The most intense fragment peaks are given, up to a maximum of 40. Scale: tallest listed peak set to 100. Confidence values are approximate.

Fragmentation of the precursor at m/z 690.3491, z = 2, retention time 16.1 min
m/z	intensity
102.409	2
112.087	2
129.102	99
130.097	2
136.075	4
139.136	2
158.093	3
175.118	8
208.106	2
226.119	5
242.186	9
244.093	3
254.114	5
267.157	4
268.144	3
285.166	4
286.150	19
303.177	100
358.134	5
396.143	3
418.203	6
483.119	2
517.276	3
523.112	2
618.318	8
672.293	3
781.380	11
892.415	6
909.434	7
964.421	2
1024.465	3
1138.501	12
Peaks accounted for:
- y1 +R, 175.118
- y2 +Q, 303.177
- y3 +D, 418.203
- y4 +V, 517.276
- y5 +T, 618.318
- y6 +Y, 781.380
- y7 +Q, 909.434
- y8 +D, 1024.465
- y9 +N, 1138.501
- b2 +LK, 242.186
- y1-NH3, 158.093
- y2-H2O, 285.166
- y2-NH3, 286.150
- y7-NH3, 892.415
- internal-DQ, 244.093
- internal-NDQ, 358.134
- imm(R-NH3), 112.087
- imm(Y), 136.075
Peptide candidates:
1. LKNDQYTVDQR	very strong, 98%
Chemical formula: C58H94N18O21
Mass error: -0.3 ppm
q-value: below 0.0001
Protein: Aldose 1-epimerase family protein (BG04_3492, A0A0B6AMM1)
Protein's organism: Priestia megaterium

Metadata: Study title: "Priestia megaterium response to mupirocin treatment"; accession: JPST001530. The origin of the sample is Priestia megaterium NBRC 15308 = ATCC 14581. Sample conditions: strain: NBRC 15308 (ATCC 14581). The proteins had been digested by trypsin. The instrument in this experiment was Q Exactive.